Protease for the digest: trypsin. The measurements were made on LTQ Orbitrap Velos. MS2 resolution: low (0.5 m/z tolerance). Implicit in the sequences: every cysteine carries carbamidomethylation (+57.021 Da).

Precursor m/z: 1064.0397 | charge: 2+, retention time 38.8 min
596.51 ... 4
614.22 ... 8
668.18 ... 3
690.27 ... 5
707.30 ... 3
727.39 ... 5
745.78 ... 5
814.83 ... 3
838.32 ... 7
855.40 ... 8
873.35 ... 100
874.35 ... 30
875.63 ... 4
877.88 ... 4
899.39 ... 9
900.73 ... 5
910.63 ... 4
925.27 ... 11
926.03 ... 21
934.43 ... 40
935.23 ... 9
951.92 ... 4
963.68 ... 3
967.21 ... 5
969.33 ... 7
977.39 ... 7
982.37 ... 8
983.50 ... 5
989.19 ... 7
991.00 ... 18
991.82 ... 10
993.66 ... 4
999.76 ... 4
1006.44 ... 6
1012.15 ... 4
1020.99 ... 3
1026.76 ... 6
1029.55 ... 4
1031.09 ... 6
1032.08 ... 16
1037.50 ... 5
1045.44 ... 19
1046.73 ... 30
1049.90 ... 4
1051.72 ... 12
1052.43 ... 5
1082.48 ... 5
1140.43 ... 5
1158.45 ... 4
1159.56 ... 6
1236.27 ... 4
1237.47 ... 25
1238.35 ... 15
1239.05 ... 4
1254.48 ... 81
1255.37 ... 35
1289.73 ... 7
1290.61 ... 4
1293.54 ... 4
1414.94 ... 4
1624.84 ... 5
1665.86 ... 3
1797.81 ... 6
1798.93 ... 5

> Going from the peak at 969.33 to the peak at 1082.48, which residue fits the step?
The gap comes to 113.15. The residue that fits is leucine or isoleucine (L/I), residue mass 113.08.

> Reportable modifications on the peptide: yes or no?
Modifications to report: none.

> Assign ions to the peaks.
{"y7": 873.35, "y9 +GD": 1045.44, "y10 +L": 1158.45, "y15": 1797.81, "y15 2+": 899.39, "b7": 838.32, "b8 +M": 969.33, "b9 +L": 1082.48, "b11 +GD": 1254.48, "b16 2+": 934.43, "b17 2+ +L": 991.00, "y7-H2O": 855.40, "y10-H2O": 1140.43, "b6-H2O": 707.30, "b11-NH3": 1237.47, "y7 iso1": 874.35, "b11-NH3 iso1": 1238.35, "b11 iso1": 1255.37, "y15 iso1": 1798.93}

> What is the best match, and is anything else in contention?
NSKHEELMLGDPCLKDLK
Reliability: secure, 99%

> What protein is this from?
Bifunctional glutamate/proline--tRNA ligase (EPRS1, P07814), residues 648 to 665.